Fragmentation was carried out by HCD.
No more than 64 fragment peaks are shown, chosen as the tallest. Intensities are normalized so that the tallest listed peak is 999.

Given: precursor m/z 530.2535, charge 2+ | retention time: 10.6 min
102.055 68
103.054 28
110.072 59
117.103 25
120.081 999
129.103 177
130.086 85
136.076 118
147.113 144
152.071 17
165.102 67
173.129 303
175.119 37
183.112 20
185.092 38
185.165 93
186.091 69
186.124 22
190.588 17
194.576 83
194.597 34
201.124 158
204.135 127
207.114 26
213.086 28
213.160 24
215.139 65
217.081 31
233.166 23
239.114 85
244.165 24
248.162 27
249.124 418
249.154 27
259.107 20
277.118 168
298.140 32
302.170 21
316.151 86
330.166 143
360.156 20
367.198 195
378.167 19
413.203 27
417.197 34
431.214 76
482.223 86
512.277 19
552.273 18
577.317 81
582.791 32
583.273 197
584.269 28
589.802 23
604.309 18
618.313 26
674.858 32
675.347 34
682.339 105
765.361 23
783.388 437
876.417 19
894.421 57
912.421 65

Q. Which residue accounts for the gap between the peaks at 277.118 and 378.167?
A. The difference is 101.049, which corresponds to threonine (T), residue mass 101.048.

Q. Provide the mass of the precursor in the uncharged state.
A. Evaluating 2 × (m/z − 1.00728) gives 1058.492 Da.

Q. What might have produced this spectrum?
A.
  FQ[+0.9840]TVTDYGK: 0.99

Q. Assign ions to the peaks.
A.
  120.081 imm. F
  129.103 y1-18
  130.086 y1-17
  136.076 imm. Y
  147.113 y1
  173.129 internal TV-28
  183.112 internal TV-18
  186.124 y2-18
  201.124 internal TV
  204.135 y2
  217.081 internal TD
  249.124 a2
  259.107 b2-18
  277.118 b2
  298.140 internal VTD-18
  302.170 internal TVT
  316.151 internal VTD
  330.166 internal Q[+0.9840]TV
  360.156 b3-18
  367.198 y3
  378.167 b3
  417.197 internal TVTD
  431.214 internal Q[+0.9840]TVT
  482.223 y4
  583.273 y5
  682.339 y6
  783.388 y7
  894.421 y8-18
  912.421 y8

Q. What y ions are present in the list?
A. y1, y2, y3, y4, y5, y6, y7 and y8.

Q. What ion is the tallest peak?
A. The peak at m/z 120.081 is the ion imm. F, which here means the immonium ion of phenylalanine.

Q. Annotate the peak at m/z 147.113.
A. At m/z 147.113: y1, corresponding to the last residue (K), charge 1+.